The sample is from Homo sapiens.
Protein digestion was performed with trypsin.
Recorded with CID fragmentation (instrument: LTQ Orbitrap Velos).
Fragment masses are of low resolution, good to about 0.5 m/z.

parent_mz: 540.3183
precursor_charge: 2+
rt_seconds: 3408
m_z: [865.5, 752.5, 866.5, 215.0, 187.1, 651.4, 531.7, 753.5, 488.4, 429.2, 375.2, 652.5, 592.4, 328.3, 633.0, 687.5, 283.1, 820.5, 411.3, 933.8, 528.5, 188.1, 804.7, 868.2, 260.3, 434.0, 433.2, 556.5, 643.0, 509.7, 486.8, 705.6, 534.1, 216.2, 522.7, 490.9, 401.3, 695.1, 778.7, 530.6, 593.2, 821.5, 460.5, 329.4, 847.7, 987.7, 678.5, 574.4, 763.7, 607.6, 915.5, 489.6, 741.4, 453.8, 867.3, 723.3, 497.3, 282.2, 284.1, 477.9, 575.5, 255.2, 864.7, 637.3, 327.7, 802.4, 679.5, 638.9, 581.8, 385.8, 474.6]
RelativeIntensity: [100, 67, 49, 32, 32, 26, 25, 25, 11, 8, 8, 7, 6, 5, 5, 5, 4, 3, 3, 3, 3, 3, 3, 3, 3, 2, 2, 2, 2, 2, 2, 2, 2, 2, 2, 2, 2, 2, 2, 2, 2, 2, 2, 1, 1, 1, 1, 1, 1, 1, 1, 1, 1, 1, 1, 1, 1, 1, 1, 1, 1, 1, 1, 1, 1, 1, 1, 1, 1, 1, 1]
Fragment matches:
* 260.3 = y2 +LK
* 375.2 = y3 +D
* 488.4 = y4 +I
* 651.4 = y5 +Y
* 752.5 = y6 +T
* 865.5 = y7 +I
* 215.0 = b2 +TL
* 328.3 = b3 +I
* 429.2 = b4 +T
* 592.4 = b5 +Y
* 705.6 = b6 +I
* 820.5 = b7 +D
* 933.8 = b8 +L
* 411.3 = b4-18
* 687.5 = b6-18
* 187.1 = a2
* 489.6 = y4 iso1
* 593.2 = b5 iso1
* 652.5 = y5 iso1
* 753.5 = y6 iso1
* 821.5 = b7 iso1
* 866.5 = y7 iso1
Matches:
1. TLITYIDLK [very strong, 99%]
Theoretical neutral mass: 1078.6274 Da
Bonds covered: 7 of 8
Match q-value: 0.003
Organism: Homo sapiens
Precursor neutral mass: 1078.622 Da
Order taken from the database: T1-L2